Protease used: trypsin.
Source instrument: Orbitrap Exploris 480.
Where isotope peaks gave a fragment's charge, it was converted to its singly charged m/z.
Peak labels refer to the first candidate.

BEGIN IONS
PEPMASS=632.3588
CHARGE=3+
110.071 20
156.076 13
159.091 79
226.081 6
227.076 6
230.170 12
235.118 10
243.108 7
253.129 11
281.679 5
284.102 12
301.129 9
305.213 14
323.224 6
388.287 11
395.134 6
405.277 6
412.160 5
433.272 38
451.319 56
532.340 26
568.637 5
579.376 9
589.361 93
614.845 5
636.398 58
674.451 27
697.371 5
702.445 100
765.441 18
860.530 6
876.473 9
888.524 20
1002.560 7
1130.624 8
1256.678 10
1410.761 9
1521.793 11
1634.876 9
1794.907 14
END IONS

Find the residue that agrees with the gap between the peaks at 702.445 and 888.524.
Peak-to-peak difference 186.079; matches tryptophan (W), residue mass 186.079.

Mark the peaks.
  702.445 b4
  589.361 b3
  159.091 imm. W
  636.398 y3
  451.319 y1
  433.272 b1
  674.451 a4
  532.340 b2
  888.524 b5
  765.441 y4
  305.213 cleaved tag
  579.376 y2
  301.129 internal WN
  876.473 y5-NH3
  1130.624 b7
  1002.560 b6
  243.108 internal NQ
  405.277 a1
  860.530 a5
  281.679 y2-NH3^2

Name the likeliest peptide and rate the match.
[+304.2071]-QVGIWNQEGQK[+304.2071]
Certainty: very strong
Also possible: none